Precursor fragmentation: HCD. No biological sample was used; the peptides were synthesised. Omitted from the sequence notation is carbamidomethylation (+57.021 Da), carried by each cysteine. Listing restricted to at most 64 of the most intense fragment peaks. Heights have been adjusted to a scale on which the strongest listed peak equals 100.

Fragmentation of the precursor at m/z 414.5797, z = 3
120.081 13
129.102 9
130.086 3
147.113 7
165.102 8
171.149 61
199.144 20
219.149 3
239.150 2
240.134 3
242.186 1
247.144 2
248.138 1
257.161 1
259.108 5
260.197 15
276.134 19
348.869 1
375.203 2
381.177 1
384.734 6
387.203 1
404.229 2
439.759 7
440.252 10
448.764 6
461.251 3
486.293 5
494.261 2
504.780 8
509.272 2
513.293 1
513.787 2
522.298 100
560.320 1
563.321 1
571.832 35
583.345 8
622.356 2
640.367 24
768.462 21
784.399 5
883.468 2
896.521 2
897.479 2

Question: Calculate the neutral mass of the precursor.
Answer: M = (m/z − 1.00728) × 3 = 1240.717 Da.

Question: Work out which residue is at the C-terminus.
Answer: It is lysine (K).

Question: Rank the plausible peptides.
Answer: VVFQKGPPEIK - confident, 99%

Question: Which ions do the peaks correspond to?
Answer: 147.113 y1 | 260.197 y2 | 486.293 y4 | 583.345 y5 | 640.367 y6 | 768.462 y7 | 384.734 y7++ | 896.521 y8 | 448.764 y8++ | 522.298 y9++ | 571.832 y10++ | 199.144 b2 | 129.102 y1-H2O | 130.086 y1-NH3 | 242.186 y2-H2O | 622.356 y6-H2O | 439.759 y8-H2O++ | 440.252 y8-NH3++ | 513.293 y9-H2O++ | 513.787 y9-NH3++ | 563.321 y10-NH3++ | 171.149 a2 | 219.149 int(VF-CO) | 247.144 int(VF) | 248.138 int(FQ-CO) | 257.161 int(QK) | 276.134 int(FQ) | 375.203 int(VFQ) | 381.177 int(GPPE) | 404.229 int(FQK) | 461.251 int(FQKG) | 120.081 immonium F

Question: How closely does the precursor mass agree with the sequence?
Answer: -0.6 ppm, based on a calculated m/z of 414.5799.